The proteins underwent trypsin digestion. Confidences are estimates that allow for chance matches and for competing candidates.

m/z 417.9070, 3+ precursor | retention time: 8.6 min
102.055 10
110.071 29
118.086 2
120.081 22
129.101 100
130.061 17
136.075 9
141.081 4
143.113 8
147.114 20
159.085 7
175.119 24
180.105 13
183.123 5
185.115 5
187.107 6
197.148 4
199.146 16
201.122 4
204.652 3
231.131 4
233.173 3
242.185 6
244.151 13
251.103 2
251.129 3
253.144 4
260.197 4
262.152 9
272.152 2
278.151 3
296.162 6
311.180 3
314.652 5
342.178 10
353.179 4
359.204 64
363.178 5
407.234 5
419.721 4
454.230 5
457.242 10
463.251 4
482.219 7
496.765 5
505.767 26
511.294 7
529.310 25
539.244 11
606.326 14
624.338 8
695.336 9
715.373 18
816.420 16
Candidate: LKPPTGEGLPSR [99%]
Formula: C55H94N16O17
Calculated mass: 1250.6983 Da
Mass error: +0.7 ppm
Matched intensity: 42%
Backbone bonds with an ion: 8 of 11
Annotation: 102.055 -> imm E, 175.119 -> y1, 180.105 -> y3 2+, 242.185 -> b2, 262.152 -> y2, 278.151 -> int PPT-H2O, 296.162 -> int PPT, 342.178 -> y3-NH3, 353.179 -> int PPTG, 359.204 -> y3, 457.242 -> y9 2+, 496.765 -> y10-H2O 2+, 505.767 -> y10 2+, 511.294 -> y5-H2O, 529.310 -> y5, 539.244 -> int PPTGEG, 715.373 -> y7, 816.420 -> y8